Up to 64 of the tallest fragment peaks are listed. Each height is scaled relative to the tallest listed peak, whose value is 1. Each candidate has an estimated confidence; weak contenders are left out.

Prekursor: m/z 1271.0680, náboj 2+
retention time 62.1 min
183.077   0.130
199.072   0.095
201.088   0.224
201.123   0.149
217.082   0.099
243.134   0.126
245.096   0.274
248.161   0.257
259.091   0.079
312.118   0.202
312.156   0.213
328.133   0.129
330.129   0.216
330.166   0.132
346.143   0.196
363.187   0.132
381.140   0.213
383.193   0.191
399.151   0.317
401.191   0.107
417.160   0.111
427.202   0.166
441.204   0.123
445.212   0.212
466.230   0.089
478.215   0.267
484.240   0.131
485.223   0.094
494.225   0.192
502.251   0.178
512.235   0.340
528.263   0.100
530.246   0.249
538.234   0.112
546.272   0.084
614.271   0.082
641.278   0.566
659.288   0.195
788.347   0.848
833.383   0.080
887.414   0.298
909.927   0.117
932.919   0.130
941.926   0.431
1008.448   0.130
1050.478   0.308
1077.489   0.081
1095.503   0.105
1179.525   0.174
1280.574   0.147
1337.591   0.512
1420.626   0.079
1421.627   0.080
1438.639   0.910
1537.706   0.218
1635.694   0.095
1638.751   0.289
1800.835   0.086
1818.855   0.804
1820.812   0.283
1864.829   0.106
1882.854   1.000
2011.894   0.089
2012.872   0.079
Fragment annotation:
y2 +TK: 248.161
y3 +D: 363.187
y4 +N(deam): 478.215
y5 +Y: 641.278
y6 +F: 788.347
y7 +V: 887.414
y8 +Y: 1050.478
y9 +E: 1179.525
y10 +T: 1280.574
y11 +G: 1337.591
y12 +T: 1438.639
y13 +V: 1537.706
y14 +T: 1638.751
y16 +PM(ox): 1882.854
y16++: 941.926
y17 +E: 2011.894
b2 +EA: 201.088
b3 +E: 330.129
b4 +S: 417.160
b5 +L: 530.246
b6 +E: 659.288
y12-H2O: 1420.626
y16-CH4SO: 1818.855
y16-H2O: 1864.829
y16-CH4SO++: 909.927
y16-H2O++: 932.919
b2-H2O: 183.077
b3-H2O: 312.118
b4-H2O: 399.151
b5-H2O: 512.235
a5: 502.251
int ES-H2O: 199.072
int SL: 201.123
int ES: 217.082
int LE: 243.134
int PM(ox): 245.096
int ESL-H2O: 312.156
int PM(ox)T-H2O: 328.133
int ESL: 330.166
int PM(ox)T: 346.143
int PM(ox)TV: 445.212
y12-H2O iso1: 1421.627
Peptide matches:
1) EAESLEPM(ox)TVTGTEYVFYN(deam)DTK	99%
Chemical formula: C111H165N23O43S
Calculated monoisotopic mass: 2540.1152 Da
Mass error: +2.4 ppm
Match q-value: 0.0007
Residues the ladder does not order: E1-A2, P7-M8, T21-K22

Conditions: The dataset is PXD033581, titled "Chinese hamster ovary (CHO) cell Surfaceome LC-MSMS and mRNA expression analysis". Species of origin: Cricetulus griseus. Conditions of this sample: strain: CHO cells; material: cells; extract: cell surface capture N-glycopeptides (biotin hydrazide, streptavidin, PNGaseF release). Protease for the digest: trypsin. Acquired on Q Exactive HF-X.